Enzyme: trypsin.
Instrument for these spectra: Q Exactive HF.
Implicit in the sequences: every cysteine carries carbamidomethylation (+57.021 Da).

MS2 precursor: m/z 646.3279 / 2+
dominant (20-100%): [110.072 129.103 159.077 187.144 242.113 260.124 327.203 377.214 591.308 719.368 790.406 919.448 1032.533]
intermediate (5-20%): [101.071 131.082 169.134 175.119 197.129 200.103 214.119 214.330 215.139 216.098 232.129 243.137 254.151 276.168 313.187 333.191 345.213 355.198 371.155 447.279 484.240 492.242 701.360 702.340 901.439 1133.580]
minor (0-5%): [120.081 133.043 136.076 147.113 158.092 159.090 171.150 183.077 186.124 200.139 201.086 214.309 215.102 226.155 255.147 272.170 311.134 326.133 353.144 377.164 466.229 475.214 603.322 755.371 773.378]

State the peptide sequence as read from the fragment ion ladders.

For the precursor at m/z 646.3279 in charge state 2+, the neutral mass is 1290.641 Da.

y ladder as read from the C-terminus, with water plus a proton (19.018) as the base:
y1 175.119: +156.101 = R
y2 276.168: +101.049 = T
y3 377.214: +101.046 = T
y4 492.242: +115.028 = D
y5 591.308: +99.066 = V
y6 719.368: +128.060 = Q
y7 790.406: +71.038 = A
y8 919.448: +129.042 = E
y9 1032.533: +113.085 = L/I
y10 1133.580: +101.047 = T
Going from the last y ion to the whole peptide (MH+): 158.07 = maybe A + S, or G + T; order not shown

With a proton (1.007) as the starting point, the b ladder from the N-terminus reads:
b2 159.077: +158.070 = maybe A + S, or G + T; order not shown
b3 260.124: +101.047 = T

So far the sequence reads [gap 158.070]TLEAQVDTTR, with masses in place of the unread parts. Read L as L or I.

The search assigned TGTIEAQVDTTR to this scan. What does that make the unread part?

The gap of 158.070 is TG, calculated 158.069.
The peptide's calculated mass is 1290.642 Da.

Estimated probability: 99%
Ions assigned: 101.07 -> Q immonium, 131.08 -> a2, 158.09 -> y1-NH3, 159.08 -> b2, 175.12 -> y1, 183.08 -> int EA-H2O, 187.14 -> int TI-CO, 197.13 -> int TI-H2O, 200.10 -> int AQ, 201.09 -> int EA, 215.10 -> int VD, 215.14 -> int TI, 232.13 -> a3, 242.11 -> b3-H2O, 260.12 -> b3, 276.17 -> y2, 355.20 -> b4-H2O, 377.21 -> y3, 475.21 -> y4-NH3, 484.24 -> b5-H2O, 492.24 -> y4, 591.31 -> y5, 702.34 -> y6-NH3, 719.37 -> y6, 773.38 -> y7-NH3, 790.41 -> y7, 901.44 -> y8-H2O, 919.45 -> y8, 1032.53 -> y9, 1133.58 -> y10